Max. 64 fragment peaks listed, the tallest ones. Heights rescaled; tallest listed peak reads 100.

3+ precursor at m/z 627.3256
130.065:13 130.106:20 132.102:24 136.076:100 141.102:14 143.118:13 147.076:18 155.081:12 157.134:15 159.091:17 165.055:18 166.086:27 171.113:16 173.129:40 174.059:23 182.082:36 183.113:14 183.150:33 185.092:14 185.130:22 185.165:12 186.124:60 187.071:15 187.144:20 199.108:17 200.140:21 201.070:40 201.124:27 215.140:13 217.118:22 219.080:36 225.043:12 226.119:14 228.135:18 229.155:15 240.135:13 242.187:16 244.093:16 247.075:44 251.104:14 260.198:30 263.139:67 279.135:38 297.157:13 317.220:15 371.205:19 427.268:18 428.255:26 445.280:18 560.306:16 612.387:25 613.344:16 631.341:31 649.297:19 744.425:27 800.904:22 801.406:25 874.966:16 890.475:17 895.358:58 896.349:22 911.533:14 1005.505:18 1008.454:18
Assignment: MDYDVRDIKLADQGKL
Confidence in the match: near certain
Modified residues: none
Chemical formula: C81H134N22O27S
Calculated monoisotopic mass: 1878.9509 Da
Precursor error: +2.1 ppm
Share of listed intensity explained: 34%
Bonds covered: 11 of 15
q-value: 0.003
Protein match: Adenosylhomocysteinase (ahcY, A0A0K2G8F8)
Residues: 1-16
Taxon: Nitrospira moscoviensis
Matched peaks: y_1 = 132.10; Y immonium = 136.08; a_2 = 219.08; y_2-18 = 242.19; b_2 = 247.08; y_2 = 260.20; y_3 = 317.22; int. DVR = 371.21; y_4-18 = 427.27; y_4-17 = 428.26; y_4 = 445.28; y_5 = 560.31; y_6 = 631.34; y_7 = 744.43; y_15^2 = 874.97; b_7 = 895.36; b_8 = 1008.45

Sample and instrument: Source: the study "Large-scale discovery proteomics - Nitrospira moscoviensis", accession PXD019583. In terms of species, the sample is from Nitrospira moscoviensis. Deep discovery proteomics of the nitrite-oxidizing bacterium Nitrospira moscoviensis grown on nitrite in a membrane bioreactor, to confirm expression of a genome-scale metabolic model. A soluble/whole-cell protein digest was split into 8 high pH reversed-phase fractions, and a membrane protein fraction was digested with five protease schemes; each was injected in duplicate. Sample conditions: strain: M-1; genome: NZ_CP011801.1; material: cells; medium: NOB mineral salts medium with nitrite; setting: membrane bioreactor, steady state; extract: membrane protein fraction (DDM solubilised). The enzyme used for digestion was chymotrypsin. Acquisition instrument: Q Exactive.